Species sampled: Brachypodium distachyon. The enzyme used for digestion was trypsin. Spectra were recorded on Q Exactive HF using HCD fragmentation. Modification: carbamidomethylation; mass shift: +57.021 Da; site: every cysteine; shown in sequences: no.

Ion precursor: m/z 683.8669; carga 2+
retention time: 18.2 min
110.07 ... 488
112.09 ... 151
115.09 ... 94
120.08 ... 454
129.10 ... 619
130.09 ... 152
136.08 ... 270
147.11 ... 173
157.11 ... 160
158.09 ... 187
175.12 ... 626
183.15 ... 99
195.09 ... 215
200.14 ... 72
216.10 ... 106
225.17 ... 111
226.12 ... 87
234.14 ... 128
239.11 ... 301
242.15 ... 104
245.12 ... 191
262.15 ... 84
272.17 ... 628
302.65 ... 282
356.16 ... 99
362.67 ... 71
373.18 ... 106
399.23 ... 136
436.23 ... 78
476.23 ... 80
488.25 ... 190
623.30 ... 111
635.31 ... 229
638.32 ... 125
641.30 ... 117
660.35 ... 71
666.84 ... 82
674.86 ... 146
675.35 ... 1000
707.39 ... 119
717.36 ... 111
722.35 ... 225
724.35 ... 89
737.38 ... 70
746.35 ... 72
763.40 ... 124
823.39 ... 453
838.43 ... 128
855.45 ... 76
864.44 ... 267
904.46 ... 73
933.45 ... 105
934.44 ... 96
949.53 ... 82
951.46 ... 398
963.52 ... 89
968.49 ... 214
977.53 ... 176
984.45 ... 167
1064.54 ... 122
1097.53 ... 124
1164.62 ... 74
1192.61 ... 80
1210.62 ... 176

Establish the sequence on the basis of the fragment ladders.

Precursor record: m/z 683.8669 | charge 2+ | neutral mass 1365.719 Da.

With water plus a proton (19.018) as the starting point, the y ladder from the C-terminus reads:
y1 175.12: +156.10 = R
y2 262.15: +87.03 = S
y? 707.39: +445.24 = a stretch of undetermined residues
y? 968.49: +261.10 = possibly F + N
y? 1097.53: +129.04 = E
y? 1210.62: +113.09 = L/I
Beyond the last y ion, up to the whole peptide (MH+): 156.11 = R

b-ion series, N-terminus onward, starting at 1.007 (a proton):
b? 399.23: +398.22 = a stretch of undetermined residues
b? 660.35: +261.12 = possibly F + N
b? 717.36: +57.01 = G
b? 864.44: +147.08 = F
b? 977.53: +113.09 = L/I
b? 1192.61: +215.08 = possibly N + T, or Q + S
Gap from the last b ion to MH+ - H2O: 156.11 = R

Across the two ladders, b 977.53 to the complement of y 262.15: 128.05 = Q

Reading, N- to C-terminus: RLE<261.12>GFLQSR (unresolved stretches are given as masses). L is written for L/I.

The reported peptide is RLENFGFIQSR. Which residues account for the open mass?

261.12 = NF (calculated 261.111)
Peptide mass: 1365.715 Da (calculated).

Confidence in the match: 0.99
Fragment assignments:
- prec-NH3^2, 675.35
- y1, 175.12
- imm. F, 120.08
- y8-NH3, 951.46
- b7, 864.44
- y8, 968.49
- y2-NH3, 245.12
- y1-NH3, 158.09
- y10, 1210.62
- b8, 977.53
- y1-H2O, 157.11
- imm. R-NH3, 112.09
- prec-H2O^2, 674.86
- b3, 399.23
- y9, 1097.53
- y6, 707.39
- b6, 717.36
- y3-NH3, 373.18
- y2, 262.15
- y8-NH3^2, 476.23
- b10, 1192.61
- a10, 1164.62
- b5, 660.35